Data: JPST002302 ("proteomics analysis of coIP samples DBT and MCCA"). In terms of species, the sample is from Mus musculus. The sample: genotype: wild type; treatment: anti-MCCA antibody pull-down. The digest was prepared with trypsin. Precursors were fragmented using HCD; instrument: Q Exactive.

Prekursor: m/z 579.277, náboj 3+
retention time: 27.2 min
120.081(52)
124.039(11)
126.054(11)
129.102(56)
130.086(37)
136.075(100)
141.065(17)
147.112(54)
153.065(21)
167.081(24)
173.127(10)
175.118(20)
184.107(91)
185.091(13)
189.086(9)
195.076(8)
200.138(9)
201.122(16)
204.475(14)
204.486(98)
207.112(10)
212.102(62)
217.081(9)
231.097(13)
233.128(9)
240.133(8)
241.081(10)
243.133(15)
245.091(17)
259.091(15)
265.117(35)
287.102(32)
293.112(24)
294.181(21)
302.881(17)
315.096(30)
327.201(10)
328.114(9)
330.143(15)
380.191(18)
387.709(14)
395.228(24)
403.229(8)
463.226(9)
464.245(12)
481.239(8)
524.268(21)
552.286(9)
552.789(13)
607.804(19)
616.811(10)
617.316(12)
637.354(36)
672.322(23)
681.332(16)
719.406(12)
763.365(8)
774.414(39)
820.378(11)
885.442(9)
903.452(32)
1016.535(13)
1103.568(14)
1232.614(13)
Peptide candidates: {"(+26)-NAYEESLEHLETFK": 0.85}
Modified residues: an acetaldehyde adduct on the N-terminus; Monoisotopic mass: 1734.8101 Da; Share of listed intensity explained: 70%; Bonds covered: 13 of 13
Assigned peaks:
ion	m/z
imm Y	136.075
a2	184.107
b2	212.102
y1-18	129.102
y1	147.112
imm F	120.081
y6	774.414
y1-17	130.086
y5	637.354
internal YE-28	265.117
y7	903.452
y3	395.228
internal YE	293.112
y11-18^2+	672.322
y4	524.268
y2	294.181
y10-18^2+	607.804
internal LEH	380.191
b1	141.065
y11^2+	681.332
internal SL	201.122
internal EE	259.091
internal LE	243.133
y6^2+	387.709
y9	1103.568
y9^2+ isotope	552.789
y10	1232.614
internal ET	231.097
y8	1016.535
y10^2+ isotope	617.316
internal SL-28	173.127
internal EE-18	241.081
y10^2+	616.811
y9^2+	552.286
internal ES-28	189.086
y7-18	885.442
internal ES	217.081
b2-17	195.076
internal HLET	481.239